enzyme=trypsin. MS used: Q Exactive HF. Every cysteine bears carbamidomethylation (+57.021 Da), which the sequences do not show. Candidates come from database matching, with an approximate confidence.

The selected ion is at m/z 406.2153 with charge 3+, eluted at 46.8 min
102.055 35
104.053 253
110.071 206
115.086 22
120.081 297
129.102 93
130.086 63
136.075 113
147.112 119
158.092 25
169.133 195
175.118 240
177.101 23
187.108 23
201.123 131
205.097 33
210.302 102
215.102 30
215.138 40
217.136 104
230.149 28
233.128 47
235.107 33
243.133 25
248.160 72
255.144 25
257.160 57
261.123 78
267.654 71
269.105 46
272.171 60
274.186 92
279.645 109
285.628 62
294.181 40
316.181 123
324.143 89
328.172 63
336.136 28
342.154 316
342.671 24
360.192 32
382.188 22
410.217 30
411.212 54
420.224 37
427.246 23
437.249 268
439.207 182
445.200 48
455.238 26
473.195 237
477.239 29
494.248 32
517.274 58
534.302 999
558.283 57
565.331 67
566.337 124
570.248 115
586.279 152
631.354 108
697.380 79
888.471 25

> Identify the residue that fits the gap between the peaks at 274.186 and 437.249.
Subtraction gives 163.063, which matches the residue mass of tyrosine (Y) (163.063).

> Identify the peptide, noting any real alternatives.
GFHMLPPYVR (firm)

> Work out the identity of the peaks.
- y1, 175.118
- y2, 274.186
- y3, 437.249
- y4, 534.302
- y4^2, 267.654
- y5, 631.354
- y5^2, 316.181
- b2, 205.097
- b3, 342.154
- b4, 473.195
- b5, 586.279
- y1-NH3, 158.092
- y2-NH3, 257.160
- y3-NH3, 420.224
- y4-NH3, 517.274
- b3-H2O, 324.143
- a2, 177.101
- a4, 445.200
- a5, 558.283
- PY-CO internal, 233.128
- PY internal, 261.123
- HM internal, 269.105
- PYV internal, 360.192
- HML internal, 382.188
- immonium M, 104.053
- immonium H, 110.071
- immonium F, 120.081
- immonium Y, 136.075

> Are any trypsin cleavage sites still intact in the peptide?
Missed cleavages: none.

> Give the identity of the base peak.
What appears at m/z 534.302 is y4, namely the last 4 residues (PYVR), charge 1+.